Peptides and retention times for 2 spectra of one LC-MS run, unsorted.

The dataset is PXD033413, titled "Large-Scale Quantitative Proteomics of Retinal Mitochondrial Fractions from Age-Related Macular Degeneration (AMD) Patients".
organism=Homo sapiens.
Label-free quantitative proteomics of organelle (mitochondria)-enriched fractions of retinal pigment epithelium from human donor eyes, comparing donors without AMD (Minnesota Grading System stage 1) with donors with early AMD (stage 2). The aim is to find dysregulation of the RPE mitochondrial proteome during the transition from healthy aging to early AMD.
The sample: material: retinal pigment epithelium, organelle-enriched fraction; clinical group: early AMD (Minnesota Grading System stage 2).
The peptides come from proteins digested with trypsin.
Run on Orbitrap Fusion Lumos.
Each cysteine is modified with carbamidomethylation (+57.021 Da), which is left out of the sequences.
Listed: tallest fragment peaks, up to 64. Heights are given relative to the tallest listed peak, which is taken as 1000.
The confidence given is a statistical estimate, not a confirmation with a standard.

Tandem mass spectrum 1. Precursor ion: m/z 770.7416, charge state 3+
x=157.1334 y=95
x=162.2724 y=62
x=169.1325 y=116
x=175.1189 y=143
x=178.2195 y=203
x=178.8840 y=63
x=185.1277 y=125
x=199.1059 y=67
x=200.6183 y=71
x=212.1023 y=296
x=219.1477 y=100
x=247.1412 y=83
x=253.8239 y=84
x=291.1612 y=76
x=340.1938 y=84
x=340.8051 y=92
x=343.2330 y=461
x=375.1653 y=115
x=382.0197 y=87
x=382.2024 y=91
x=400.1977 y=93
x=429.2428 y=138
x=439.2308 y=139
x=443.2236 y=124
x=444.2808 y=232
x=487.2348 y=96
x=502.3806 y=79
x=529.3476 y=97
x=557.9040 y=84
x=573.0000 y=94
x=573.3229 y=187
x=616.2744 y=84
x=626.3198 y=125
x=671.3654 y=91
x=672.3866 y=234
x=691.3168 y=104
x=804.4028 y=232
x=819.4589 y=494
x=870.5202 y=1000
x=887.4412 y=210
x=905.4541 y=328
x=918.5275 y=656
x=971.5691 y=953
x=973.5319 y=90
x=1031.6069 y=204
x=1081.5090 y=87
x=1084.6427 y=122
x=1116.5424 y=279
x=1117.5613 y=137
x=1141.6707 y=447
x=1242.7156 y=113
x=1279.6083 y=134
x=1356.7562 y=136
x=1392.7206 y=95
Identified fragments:
mz,ion
918.5275,y8
819.4589,y7
343.2330,y3
905.4541,b8
1116.5424,b10
672.3866,y6
444.2808,y4
804.4028,b7
887.4412,b8-H2O
1031.6069,y9
573.3229,y5
1279.6083,b11
375.1653,internal-PNY
691.3168,b6
487.2348,b4
400.1977,b3
Best match: YVHSFGLTPNYIVFVETPVK 99%
Retention time: 125.0 min

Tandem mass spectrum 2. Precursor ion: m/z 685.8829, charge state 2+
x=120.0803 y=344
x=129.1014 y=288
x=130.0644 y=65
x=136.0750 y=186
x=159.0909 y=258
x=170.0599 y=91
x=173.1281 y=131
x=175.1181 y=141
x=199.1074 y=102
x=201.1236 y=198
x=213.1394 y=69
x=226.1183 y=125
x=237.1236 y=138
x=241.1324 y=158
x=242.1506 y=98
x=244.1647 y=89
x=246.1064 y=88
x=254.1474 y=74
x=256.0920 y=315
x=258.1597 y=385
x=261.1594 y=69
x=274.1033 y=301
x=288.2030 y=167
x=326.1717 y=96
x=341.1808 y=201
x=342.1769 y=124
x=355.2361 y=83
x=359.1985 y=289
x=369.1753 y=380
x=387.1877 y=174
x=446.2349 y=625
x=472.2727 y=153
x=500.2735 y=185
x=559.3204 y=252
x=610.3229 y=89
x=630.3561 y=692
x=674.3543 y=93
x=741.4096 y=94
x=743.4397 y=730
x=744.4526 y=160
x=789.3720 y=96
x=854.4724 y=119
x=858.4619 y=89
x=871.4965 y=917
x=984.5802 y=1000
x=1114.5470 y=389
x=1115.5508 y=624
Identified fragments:
mz,ion
984.5802,y9
871.4965,y8
743.4397,y7
630.3561,y6
446.2349,y4
369.1753,b4-H2O
256.0920,b3-H2O
274.1033,b3
359.1985,y3
559.3204,y5
201.1236,internal-IS
500.2735,b5
387.1877,b4
472.2727,a5
175.1181,y1
173.1281,internal-IS-CO
342.1769,y3-NH3
854.4724,y8-NH3
242.1506,internal-LQ
741.4096,b7
610.3229,b6-H2O
246.1064,a3
355.2361,internal-ILQ
Best match: N[+0.9840]GTILQLAISPSR 99%
Retention time: 115.0 min